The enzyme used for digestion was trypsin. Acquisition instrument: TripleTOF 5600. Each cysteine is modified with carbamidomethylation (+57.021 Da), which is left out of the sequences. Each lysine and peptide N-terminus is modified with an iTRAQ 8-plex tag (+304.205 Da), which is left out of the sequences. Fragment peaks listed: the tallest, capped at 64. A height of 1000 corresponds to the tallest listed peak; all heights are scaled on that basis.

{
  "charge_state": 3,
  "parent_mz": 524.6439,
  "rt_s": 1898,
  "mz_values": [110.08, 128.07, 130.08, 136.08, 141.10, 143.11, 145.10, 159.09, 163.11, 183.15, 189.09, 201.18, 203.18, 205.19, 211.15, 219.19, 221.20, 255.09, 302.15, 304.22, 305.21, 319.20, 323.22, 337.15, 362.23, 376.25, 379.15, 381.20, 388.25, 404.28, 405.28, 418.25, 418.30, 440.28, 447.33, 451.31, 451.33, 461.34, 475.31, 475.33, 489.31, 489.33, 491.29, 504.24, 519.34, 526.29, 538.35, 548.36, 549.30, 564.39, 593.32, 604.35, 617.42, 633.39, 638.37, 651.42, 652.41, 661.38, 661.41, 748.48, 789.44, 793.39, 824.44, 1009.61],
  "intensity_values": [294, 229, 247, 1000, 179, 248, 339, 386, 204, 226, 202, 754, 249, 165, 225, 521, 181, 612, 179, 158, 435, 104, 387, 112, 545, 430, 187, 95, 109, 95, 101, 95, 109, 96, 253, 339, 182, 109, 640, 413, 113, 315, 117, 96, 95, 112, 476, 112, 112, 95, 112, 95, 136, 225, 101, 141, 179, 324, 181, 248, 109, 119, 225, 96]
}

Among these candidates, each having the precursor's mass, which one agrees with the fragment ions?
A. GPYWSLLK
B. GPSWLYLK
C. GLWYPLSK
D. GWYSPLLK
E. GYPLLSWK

C, which is GLWYPLSK.

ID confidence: very strong, 99%
Peak assignments: imm(Y) 136.08; imm(W) 159.09; b1 362.23; a2 447.33; y1 451.31; b2 475.31; y2 538.35; y6^2 549.30; a3 633.39; y3 651.42; b3 661.41; y4 748.48; b4 824.44